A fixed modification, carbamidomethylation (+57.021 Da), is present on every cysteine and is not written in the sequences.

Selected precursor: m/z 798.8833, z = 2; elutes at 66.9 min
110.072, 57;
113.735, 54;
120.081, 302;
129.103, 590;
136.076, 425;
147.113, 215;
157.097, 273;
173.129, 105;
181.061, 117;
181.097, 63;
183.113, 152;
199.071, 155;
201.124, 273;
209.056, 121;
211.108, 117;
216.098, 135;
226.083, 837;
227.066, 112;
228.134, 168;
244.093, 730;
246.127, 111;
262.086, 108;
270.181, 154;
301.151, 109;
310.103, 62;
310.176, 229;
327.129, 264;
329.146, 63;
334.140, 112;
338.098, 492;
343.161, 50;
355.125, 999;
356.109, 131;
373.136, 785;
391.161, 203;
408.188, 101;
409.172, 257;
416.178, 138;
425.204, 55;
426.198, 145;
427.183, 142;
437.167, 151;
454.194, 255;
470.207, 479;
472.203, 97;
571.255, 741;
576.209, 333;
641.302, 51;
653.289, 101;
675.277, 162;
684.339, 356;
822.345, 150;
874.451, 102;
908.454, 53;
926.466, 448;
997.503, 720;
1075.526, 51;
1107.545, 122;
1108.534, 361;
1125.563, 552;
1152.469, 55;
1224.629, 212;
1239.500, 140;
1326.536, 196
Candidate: ENEVQAELLTCYK
Est. probability: 99%
Modified residues: only the fixed ones
Chemical formula: C68H109N17O25S
Theoretical neutral mass: 1595.7501 Da
Explained intensity: 65%
What each peak is: 129.103 is y1-H2O, 136.076 is imm Y, 147.113 is y1, 216.098 is a2, 226.083 is b2-H2O, 227.066 is b2-NH3, 228.134 is int(VQ), 244.093 is b2, 262.086 is int(TC), 310.176 is y2, 329.146 is int(QAE), 343.161 is int(NEV), 355.125 is b3-H2O, 356.109 is b3-NH3, 373.136 is b3, 454.194 is b4-H2O, 470.207 is y3, 472.203 is b4, 571.255 is y4, 653.289 is b6-H2O, 684.339 is y5, 908.454 is y7-H2O, 926.466 is y7, 997.503 is y8, 1107.545 is y9-H2O, 1108.534 is y9-NH3, 1125.563 is y9, 1224.629 is y10

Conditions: The digest was prepared with trypsin. Tandem mass spectra were obtained on Q Exactive.